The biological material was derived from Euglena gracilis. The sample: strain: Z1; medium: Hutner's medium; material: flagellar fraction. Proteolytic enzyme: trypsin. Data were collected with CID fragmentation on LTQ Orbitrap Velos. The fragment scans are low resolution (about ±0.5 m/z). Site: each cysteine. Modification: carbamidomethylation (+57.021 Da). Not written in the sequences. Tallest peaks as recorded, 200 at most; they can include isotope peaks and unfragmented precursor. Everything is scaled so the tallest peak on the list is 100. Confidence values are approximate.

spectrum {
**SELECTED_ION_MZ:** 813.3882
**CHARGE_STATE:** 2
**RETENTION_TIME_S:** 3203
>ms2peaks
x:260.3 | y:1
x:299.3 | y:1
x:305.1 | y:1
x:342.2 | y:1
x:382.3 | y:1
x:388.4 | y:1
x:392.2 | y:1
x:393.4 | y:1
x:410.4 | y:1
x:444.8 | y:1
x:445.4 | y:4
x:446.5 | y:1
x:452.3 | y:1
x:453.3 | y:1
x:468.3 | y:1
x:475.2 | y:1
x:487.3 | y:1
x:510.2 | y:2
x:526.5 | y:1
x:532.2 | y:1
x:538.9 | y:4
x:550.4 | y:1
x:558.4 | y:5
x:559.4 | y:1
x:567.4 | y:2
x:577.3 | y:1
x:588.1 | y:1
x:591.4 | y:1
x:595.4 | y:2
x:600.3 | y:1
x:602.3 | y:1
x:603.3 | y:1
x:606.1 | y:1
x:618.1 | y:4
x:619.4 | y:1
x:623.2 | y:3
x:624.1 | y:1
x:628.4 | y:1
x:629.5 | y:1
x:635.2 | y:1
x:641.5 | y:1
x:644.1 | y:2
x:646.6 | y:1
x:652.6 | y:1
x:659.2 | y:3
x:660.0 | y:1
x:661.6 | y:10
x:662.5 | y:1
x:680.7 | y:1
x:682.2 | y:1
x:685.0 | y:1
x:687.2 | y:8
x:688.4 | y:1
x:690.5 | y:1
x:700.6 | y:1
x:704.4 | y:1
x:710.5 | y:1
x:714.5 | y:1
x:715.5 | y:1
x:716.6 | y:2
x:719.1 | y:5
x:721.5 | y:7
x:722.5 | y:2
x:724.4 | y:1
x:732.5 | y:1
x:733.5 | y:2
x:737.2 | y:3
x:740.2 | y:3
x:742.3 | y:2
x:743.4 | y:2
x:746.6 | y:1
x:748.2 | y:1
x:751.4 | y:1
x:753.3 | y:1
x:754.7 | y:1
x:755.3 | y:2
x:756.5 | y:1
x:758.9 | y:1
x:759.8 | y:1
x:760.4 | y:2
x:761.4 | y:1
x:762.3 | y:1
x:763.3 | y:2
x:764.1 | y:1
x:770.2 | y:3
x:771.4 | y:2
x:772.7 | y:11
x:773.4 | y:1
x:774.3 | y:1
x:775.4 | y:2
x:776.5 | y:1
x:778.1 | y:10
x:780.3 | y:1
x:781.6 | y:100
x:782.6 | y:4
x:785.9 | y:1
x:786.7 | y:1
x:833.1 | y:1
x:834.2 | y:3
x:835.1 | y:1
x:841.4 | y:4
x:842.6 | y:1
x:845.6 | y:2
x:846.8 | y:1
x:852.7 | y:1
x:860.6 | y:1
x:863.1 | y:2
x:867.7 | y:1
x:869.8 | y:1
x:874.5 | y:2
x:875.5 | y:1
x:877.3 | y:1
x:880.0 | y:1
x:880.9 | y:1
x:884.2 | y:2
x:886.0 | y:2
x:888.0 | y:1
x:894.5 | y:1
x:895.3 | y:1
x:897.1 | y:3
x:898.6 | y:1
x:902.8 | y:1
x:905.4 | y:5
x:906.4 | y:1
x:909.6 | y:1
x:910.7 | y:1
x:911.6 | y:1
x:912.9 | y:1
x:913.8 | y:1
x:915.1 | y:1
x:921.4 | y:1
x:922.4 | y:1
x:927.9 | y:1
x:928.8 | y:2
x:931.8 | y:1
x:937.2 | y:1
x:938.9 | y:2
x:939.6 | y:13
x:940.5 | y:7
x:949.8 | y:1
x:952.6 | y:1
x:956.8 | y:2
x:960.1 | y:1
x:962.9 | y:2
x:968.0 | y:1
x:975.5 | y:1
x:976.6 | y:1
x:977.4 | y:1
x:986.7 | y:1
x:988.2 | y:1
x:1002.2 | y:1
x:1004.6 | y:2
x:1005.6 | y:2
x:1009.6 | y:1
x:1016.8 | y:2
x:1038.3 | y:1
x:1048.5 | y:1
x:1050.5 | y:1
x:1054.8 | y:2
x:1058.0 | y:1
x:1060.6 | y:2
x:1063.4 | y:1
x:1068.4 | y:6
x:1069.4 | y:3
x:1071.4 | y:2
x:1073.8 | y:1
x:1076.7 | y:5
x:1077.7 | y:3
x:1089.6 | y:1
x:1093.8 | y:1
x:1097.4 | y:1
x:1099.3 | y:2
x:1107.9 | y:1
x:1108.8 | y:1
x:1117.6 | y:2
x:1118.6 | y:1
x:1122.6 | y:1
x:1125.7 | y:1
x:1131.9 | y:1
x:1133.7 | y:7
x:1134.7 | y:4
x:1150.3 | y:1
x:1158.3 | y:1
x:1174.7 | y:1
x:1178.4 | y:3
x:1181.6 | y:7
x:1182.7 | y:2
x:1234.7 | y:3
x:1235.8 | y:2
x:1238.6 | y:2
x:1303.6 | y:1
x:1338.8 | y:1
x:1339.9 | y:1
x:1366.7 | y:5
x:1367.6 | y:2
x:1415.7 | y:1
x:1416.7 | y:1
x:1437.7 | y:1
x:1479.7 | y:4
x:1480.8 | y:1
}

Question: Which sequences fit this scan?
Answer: [Acetyl]-M[Oxidation]DSTGHFAYLGQLK (prob. 99%)

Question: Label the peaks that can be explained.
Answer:
* 445.4 = y(4)
* 446.5 = y(4)+i
* 538.9 = y(9)²⁺
* 558.4 = y(5)
* 559.4 = y(5)+i
* 618.1 = y(11)²⁺
* 659.2 = a(6)
* 661.6 = y(12)²⁺
* 687.2 = b(6)
* 688.4 = b(6)+i
* 719.1 = y(13)²⁺
* 721.5 = y(6)
* 722.5 = y(6)+i
* 834.2 = b(7)
* 835.1 = b(7)+i
* 905.4 = b(8)
* 906.4 = b(8)+i
* 939.6 = y(8)
* 940.5 = y(8)+i
* 1068.4 = b(9)
* 1069.4 = b(9)+i
* 1076.7 = y(9)
* 1077.7 = y(9)+i
* 1133.7 = y(10)
* 1134.7 = y(10)+i
* 1181.6 = b(10)
* 1182.7 = b(10)+i
* 1234.7 = y(11)
* 1235.8 = y(11)+i
* 1366.7 = b(12)
* 1367.6 = b(12)+i
* 1479.7 = b(13)
* 1480.8 = b(13)+i

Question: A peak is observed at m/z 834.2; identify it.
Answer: At m/z 834.2: b(7), corresponding to the first 7 residues (MDSTGHF), charge 1+.

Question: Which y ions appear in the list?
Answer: y4, y5, y6, y8, y9, y10, y11, y12 and y13.

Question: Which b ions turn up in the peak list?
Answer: b6, b7, b8, b9, b10, b12 and b13.